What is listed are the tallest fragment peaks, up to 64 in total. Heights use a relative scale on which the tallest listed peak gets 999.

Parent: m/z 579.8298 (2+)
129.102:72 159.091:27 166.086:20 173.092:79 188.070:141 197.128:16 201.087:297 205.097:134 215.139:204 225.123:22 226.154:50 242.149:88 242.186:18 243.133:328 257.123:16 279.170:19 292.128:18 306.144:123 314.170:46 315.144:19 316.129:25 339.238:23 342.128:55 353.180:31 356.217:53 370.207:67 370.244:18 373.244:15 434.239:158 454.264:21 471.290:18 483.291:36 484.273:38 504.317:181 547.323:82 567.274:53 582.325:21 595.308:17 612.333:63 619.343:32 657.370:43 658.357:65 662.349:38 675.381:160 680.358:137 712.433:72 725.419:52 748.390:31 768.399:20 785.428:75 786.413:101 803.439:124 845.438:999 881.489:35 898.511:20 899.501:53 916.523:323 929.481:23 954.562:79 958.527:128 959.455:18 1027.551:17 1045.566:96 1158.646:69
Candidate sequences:
- LELQQIKTW (very high, 99%)
PTMs: none
Chemical formula: C54H87N13O15
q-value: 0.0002
Organism: Homo sapiens
Order taken from the database: none
Peak assignments:
205.097 y1
306.144 y2
434.239 y3
547.323 y4
675.381 y5
803.439 y6
916.523 y7
1045.566 y8
243.133 b2
356.217 b3
484.273 b4
612.333 b5
725.419 b6
954.562 b8
657.370 y5-H2O
658.357 y5-NH3
785.428 y6-H2O
786.413 y6-NH3
898.511 y7-H2O
899.501 y7-NH3
1027.551 y8-H2O
225.123 b2-H2O
595.308 b5-NH3
215.139 a2
1158.646 p
242.149 int LQ
242.186 int IK
257.123 int QQ
370.207 int LQQ
370.244 int QIK
471.290 int QIKT
483.291 int LQQI
159.091 immonium W
Further peaks fit a co-eluting peptide: AEIPEDPKLF [z=2] - y1 166.086, b2 201.087, y2 279.170, b3 314.170, y4 504.317, y5 619.343, y6 748.390, y7 845.438, y8 958.527

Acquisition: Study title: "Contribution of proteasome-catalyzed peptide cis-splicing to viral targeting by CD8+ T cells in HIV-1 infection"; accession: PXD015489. The sample was prepared from Homo sapiens. A protease was not used on the sample before the peptides were measured. Instrument used: Orbitrap Fusion Lumos.